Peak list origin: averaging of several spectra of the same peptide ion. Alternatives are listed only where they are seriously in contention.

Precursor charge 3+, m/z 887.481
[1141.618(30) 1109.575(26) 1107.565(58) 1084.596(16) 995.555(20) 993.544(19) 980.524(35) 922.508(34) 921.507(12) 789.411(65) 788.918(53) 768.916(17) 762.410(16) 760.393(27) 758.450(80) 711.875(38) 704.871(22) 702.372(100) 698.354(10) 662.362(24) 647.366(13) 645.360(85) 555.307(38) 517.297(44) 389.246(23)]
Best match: ALIQEFPTALGPTTLDAYLQQLTR, probability 90%
Chemical formula: C121H194N30O37
Monoisotopic mass: 2659.4221 Da
Residues whose order the peaks leave open: A1-E5, P7-L10, T13-L15, D16-A17, L22-R24
Peak annotations: 389.246 (y3), 517.297 (y4), 555.307 (b5), 645.360 (y5), 702.372 (b6), 711.875 (y12(2+)), 758.450 (y6), 760.393 (y13(2+)), 788.918 (y14(2+)), 789.411 (y14(2+)+i), 921.507 (y7), 1084.596 (b10), 1107.565 (y9), 1109.575 (y20-17(2+)), 1141.618 (b11)

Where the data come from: Organism of origin: Zea mays. Precursor fragmentation: CID.